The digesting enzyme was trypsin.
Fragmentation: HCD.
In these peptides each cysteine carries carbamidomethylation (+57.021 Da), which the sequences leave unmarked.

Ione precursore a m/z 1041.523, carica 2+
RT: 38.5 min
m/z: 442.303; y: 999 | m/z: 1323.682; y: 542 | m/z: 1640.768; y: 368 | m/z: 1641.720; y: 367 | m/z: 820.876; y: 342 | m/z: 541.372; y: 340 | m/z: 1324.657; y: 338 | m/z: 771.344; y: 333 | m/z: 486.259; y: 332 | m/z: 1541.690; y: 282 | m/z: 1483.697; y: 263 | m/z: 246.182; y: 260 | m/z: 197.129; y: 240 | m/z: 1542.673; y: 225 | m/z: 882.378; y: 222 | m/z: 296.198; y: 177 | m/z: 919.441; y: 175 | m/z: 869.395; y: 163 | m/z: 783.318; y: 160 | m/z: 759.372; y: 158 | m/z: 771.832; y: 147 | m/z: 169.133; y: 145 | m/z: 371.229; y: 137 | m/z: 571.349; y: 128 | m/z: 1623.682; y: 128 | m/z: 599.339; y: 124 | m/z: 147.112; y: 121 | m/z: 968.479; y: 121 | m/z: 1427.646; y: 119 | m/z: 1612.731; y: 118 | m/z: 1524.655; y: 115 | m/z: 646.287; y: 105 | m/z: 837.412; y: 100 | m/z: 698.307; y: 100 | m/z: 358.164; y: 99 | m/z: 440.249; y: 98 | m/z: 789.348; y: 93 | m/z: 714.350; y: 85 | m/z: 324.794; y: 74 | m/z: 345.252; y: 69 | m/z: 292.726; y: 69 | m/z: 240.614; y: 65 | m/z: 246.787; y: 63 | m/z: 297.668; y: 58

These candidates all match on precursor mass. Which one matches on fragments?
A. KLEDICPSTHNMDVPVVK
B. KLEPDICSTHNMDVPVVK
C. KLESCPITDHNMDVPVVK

Answer: A

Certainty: very high, 99%
Assignments:
| m/z | ion |
|---|---|
| 147.112 | y1 |
| 169.133 | internal-VP-CO |
| 197.129 | internal-VP |
| 246.182 | y2 |
| 296.198 | internal-VPV |
| 345.252 | y3 |
| 358.164 | internal-LED |
| 371.229 | b3 |
| 442.303 | y4 |
| 486.259 | b4 |
| 541.372 | y5 |
| 571.349 | a5 |
| 599.339 | b5 |
| 759.372 | b6 |
| 771.344 | b13^2 |
| 820.876 | b14^2 |
| 869.395 | b15^2 |
| 968.479 | b17^2 |
| 1323.682 | y12 |
| 1483.697 | y13 |
| 1524.655 | b13-NH3 |
| 1541.690 | b13 |
| 1623.682 | b14-NH3 |
| 1640.768 | b14 |